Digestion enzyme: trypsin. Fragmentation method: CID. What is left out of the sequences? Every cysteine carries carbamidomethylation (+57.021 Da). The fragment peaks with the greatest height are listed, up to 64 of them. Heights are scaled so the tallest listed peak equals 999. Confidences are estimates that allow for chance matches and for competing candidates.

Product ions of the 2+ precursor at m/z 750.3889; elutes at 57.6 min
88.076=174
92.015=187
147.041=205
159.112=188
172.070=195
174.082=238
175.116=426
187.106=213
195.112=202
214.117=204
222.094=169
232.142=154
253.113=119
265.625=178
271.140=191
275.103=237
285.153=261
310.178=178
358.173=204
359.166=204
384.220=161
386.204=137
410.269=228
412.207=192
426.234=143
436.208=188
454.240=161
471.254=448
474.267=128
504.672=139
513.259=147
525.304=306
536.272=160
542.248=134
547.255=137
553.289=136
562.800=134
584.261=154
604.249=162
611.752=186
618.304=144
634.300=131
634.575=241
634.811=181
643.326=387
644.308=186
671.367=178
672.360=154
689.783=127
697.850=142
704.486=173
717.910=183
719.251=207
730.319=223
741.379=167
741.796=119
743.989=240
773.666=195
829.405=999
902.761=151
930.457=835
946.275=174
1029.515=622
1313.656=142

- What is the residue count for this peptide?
  The peptide has 14 residues.

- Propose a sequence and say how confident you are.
  SVGNIVTPEEAIDR
How sure: very strong
Could also be: none

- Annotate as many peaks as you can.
  * 159.112 = a2
* 175.116 = y1
* 187.106 = b2
* 271.140 = int. VGN
* 285.153 = int. GNI
* 358.173 = b4
* 384.220 = int. VGNI
* 386.204 = y3-NH3
* 471.254 = b5
* 474.267 = y4
* 553.289 = b6-NH3
* 562.800 = y10-H2O^2
* 671.367 = b7
* 697.850 = y13-H2O^2
* 741.379 = p-H2O^2
* 829.405 = y7
* 930.457 = y8
* 1029.515 = y9
* 1313.656 = y12

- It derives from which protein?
  Isoleucine--tRNA ligase (ileS, M0J5W5), residues 634 to 647.

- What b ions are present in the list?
  b2, b4, b5 and b7.

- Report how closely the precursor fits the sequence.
  From the calculated m/z, 750.3886, an error of +0.3 ppm follows.

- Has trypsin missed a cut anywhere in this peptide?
  Count: 0.